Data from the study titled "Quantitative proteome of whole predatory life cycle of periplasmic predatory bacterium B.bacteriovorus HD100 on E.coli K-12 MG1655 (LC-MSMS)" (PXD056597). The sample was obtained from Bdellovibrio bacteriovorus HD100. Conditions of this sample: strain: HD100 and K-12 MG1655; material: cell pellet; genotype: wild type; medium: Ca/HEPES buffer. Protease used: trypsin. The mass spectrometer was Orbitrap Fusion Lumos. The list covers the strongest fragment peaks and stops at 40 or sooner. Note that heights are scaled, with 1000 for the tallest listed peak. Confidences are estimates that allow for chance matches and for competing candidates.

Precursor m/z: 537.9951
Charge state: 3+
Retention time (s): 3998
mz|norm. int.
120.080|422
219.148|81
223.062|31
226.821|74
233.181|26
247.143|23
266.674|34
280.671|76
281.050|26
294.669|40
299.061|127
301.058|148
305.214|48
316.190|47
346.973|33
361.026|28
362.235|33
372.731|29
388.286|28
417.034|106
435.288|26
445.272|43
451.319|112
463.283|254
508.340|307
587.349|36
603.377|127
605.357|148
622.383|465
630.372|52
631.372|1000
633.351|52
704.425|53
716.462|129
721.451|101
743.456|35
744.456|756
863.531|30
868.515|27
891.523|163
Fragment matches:
451.319 → y1
508.340 → y2
622.383 → y3
721.451 → y4
868.515 → y5
362.235 → b1
463.283 → b2
631.372 → b4
744.456 → b5
891.523 → b6
605.357 → y3-NH3
704.425 → y4-NH3
445.272 → b2-H2O
435.288 → a2
603.377 → a4
716.462 → a5
863.531 → a6
219.148 → int FV-CO
247.143 → int FV
120.080 → Imm-F
305.214 → tag ion
Peptide call: (tmtpro)-GTPAIFVNGK(tmtpro) [high, 99%]
PTMs: a TMTpro tag on the N-terminus and a TMTpro tag on K10
Formula: C62[13C]14H124N14[15N]4O19
Error: -0.4 ppm
Protein's organism: Bdellovibrio bacteriovorus
Order taken from the database: P3-A4